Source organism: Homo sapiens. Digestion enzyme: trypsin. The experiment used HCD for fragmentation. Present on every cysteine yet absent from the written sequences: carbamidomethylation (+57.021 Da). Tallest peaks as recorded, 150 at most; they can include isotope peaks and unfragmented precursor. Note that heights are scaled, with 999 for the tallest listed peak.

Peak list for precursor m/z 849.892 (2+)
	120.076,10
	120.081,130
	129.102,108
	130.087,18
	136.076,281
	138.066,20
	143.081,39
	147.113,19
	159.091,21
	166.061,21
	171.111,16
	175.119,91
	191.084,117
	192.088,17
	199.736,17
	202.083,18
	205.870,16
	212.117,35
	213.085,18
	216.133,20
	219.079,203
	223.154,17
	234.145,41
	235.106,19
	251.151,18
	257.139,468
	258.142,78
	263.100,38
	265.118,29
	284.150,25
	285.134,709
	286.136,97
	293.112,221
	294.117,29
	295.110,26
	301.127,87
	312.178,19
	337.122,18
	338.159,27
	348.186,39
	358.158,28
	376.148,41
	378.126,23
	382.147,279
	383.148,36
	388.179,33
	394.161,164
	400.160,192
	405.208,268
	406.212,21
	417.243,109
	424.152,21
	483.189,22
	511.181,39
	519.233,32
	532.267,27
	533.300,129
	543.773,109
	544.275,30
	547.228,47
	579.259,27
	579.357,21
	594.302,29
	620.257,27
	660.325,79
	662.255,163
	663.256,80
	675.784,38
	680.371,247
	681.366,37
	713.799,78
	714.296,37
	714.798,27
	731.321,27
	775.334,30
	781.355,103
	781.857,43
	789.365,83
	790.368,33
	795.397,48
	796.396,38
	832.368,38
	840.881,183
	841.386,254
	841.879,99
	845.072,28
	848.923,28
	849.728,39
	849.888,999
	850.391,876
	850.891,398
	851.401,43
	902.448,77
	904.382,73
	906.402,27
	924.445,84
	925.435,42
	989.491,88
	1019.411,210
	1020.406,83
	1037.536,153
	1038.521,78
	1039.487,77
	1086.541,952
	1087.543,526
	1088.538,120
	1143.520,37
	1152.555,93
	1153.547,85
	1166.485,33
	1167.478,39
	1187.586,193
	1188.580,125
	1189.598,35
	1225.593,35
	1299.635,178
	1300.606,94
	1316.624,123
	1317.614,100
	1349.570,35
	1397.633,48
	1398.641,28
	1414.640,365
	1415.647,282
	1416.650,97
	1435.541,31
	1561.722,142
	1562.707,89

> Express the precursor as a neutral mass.
1697.769 Da, obtained as 2 × (m/z − 1.00728).

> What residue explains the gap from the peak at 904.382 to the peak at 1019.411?
A residue mass of 115.027, that of aspartate (D), matches the observed gap of 115.029.

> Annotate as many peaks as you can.
147.113 (y1) | 234.145 (y2) | 348.186 (y3) | 405.208 (y4) | 533.300 (y5) | 680.371 (y6) | 795.397 (y7) | 924.445 (y8) | 1037.536 (y9) | 1152.555 (y10) | 1299.635 (y11) | 1414.640 (y12) | 1561.722 (y13) | 781.355 (y13++) | 285.134 (b2) | 400.160 (b3) | 547.228 (b4) | 662.255 (b5) | 775.334 (b6) | 904.382 (b7) | 1019.411 (b8) | 1166.485 (b9) | 129.102 (y1-H2O) | 130.087 (y1-NH3) | 216.133 (y2-H2O) | 388.179 (y4-NH3) | 1397.633 (y12-NH3) | 382.147 (b3-H2O) | 257.139 (a2) | 519.233 (a4) | 840.881 (parent-H2O++) | 841.386 (parent-NH3++) | 849.888 (parent++) | 202.083 (NS internal) | 235.106 (FD-CO internal) | 263.100 (FD internal) | 358.158 (DLE internal) | 378.126 (DFD internal) | 120.081 (imm(F)) | 258.142 (a2 13C) | 286.136 (b2 13C) | 383.148 (b3-H2O 13C) | 406.212 (y4 13C) | 663.256 (b5 13C) | 781.857 (y13++ 13C) | 796.396 (y7 13C) | 850.391 (parent++ 13C) | 850.891 (parent++ 13C2) | 1020.406 (b8 13C) | 1398.641 (y12-NH3 13C) | 1415.647 (y12 13C) | 1416.650 (y12 13C2)

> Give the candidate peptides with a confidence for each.
HFDFDLEDFKGNSK
Confidence in the match: 99%

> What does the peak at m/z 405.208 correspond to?
Peak m/z 405.208 -> y4: the last 4 residues (GNSK), charge 1+.

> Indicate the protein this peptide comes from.
Nipped-B-like protein (NIPBL, Q6KC79), residues 2153 to 2166.

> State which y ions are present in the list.
y1, y2, y3, y4, y5, y6, y7, y8, y9, y10, y11, y12 and y13.

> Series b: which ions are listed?
b2, b3, b4, b5, b6, b7, b8 and b9.